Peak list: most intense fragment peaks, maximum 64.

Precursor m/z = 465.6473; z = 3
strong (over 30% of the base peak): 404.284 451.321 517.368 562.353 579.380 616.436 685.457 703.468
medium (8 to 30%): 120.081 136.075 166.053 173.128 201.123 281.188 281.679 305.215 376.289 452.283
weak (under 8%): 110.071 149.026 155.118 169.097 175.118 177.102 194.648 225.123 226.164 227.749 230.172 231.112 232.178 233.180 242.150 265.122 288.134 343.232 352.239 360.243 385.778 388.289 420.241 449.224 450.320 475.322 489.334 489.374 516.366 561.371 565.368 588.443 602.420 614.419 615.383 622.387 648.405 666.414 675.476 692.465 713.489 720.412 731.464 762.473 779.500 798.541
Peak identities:
451.321	y1+ +K(+304.21)
226.164	y1++
579.380	y2+ +Q
692.465	y3+ +L
779.500	y4+ +S
404.284	b1+ +(+304.21)-V
517.368	b2+ +L
616.436	b3+ +V
703.468	b4+ +S
561.371	y2-H2O+
562.353	y2-NH3+
281.679	y2-NH3++
762.473	y4-NH3+
685.457	b4-H2O+
798.541	b5-H2O+
376.289	a1+
489.374	a2+
588.443	a3+
675.476	a4+
173.128	internal SL-CO
201.123	internal SL
242.150	internal LQ
305.215	tag ion
First choice: (+304.21)-VLVSLQK(+304.21)
ID confidence: very strong
Monoisotopic mass: 1393.9154 Da
Mass error: +3.4 ppm
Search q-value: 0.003
Protein match: Ribosome quality control complex subunit NEMF (NEMF, O60524)
Position in protein: 225-231
Protein's organism: Homo sapiens
Order not shown by the fragments: none

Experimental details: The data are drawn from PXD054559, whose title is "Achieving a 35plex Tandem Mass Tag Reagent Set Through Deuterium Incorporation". Origin (species): Homo sapiens. The sample: material: cells. Proteins were digested with trypsin. Note that fragmentation was by HCD.